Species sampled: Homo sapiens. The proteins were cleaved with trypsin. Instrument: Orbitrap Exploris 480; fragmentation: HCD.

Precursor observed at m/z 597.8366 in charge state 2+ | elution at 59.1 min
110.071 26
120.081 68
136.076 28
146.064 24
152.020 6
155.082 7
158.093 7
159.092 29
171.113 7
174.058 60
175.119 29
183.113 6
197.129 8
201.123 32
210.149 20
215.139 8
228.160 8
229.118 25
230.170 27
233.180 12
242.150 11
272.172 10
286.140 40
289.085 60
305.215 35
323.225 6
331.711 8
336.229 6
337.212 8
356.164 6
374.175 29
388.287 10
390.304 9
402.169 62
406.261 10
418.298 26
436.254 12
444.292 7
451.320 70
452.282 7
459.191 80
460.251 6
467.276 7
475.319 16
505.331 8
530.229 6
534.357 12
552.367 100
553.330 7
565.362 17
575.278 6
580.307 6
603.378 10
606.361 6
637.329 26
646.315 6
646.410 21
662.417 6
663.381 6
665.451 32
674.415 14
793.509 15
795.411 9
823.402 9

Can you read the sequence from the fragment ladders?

The precursor has m/z 597.8366 and charge 2+, which gives a neutral mass of 1193.659 Da.

y series, read from the C-terminus, starting from water plus a proton (19.018):
y1 451.320: +432.302 = K(+304.21)
y2 552.367: +101.047 = T
y3 665.451: +113.084 = L/I
y ion 793.509: +128.058 = possibly Q, or A + G (order not shown)
Spacing between the final y ion and MH+: 401.16 = a gap (residues unknown)

b fragments, read from the N-terminus, starting with one proton (1.007):
b1 174.058: +173.051 = M with the terminal +42.01
b2 289.085: +115.027 = D
b3 402.169: +113.084 = L/I
b4 459.191: +57.022 = G
b5 530.229: +71.038 = A
What remains between the final b ion and the whole peptide (MH+, less water)? 646.43 = a gap (residues unknown)

So the match is [Acetyl]-MDLGAITK[TMTpro], and its mass works out to 1193.665 Da. The masses do not tell L from I, so that choice is not read from the ladders.

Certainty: very high, 99%
Labelled peaks:
* 552.367 = y2
* 459.191 = b4
* 451.320 = y1
* 402.169 = b3
* 174.058 = b1
* 289.085 = b2
* 286.140 = internal DLG
* 305.215 = cleaved tag
* 665.451 = y3
* 201.123 = internal DL-CO
* 374.175 = a3
* 229.118 = internal DL
* 146.064 = a1
* 793.509 = y5
* 534.357 = y2-H2O
* 242.150 = internal LGA
* 197.129 = internal IT-H2O
* 215.139 = internal IT
* 171.113 = internal LG
* 530.229 = b5